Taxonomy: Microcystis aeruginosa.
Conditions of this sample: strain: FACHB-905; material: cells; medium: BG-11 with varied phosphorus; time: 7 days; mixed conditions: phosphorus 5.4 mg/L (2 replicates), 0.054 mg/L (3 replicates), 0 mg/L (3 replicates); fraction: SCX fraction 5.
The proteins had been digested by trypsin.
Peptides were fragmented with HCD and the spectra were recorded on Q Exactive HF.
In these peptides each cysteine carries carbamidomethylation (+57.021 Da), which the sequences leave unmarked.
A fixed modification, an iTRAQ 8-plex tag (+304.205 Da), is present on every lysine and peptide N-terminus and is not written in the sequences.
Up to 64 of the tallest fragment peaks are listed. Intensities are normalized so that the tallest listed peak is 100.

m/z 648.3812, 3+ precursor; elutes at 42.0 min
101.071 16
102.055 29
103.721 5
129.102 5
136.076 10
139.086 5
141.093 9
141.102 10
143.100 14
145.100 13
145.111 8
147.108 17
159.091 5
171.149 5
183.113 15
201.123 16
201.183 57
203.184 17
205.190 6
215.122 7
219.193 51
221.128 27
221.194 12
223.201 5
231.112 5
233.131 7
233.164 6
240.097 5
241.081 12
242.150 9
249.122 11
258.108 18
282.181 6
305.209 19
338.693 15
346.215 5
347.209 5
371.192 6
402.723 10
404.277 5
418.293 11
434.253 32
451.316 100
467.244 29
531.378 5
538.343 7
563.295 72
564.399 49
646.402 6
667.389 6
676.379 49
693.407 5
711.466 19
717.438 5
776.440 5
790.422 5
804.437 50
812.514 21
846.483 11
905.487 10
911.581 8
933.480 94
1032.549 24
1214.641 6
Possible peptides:
1. EELQEVVTFLK [99%]
Elemental formula: C75[13C]14H147N19[15N]2O26 | Calculated monoisotopic mass: 1942.1237 Da | Precursor mass error: -1.0 ppm | Cleavages seen: 10 of 10 | Protein match: ATP-dependent zinc metalloprotease FtsH (ftsH, B0JX73) | Protein's organism: Microcystis aeruginosa | Residues whose order the peaks leave open: none
Fragment ions:
y1: 451.316
y2: 564.399
y3: 711.466
y4: 812.514
y5: 911.581
b1: 434.253
b2: 563.295
b3: 676.379
b4: 804.437
b5: 933.480
b6: 1032.549
b8-18: 1214.641
a4: 776.440
a5: 905.487
int. VT-18: 183.113
int. VT: 201.123
int. TF-28: 221.128
int. TF-18: 231.112
int. QE-18: 240.097
int. LQ: 242.150
int. TF: 249.122
int. QE: 258.108
int. ELQ: 371.192
Imm-Q: 101.071
Imm-E: 102.055
whole tag: 305.209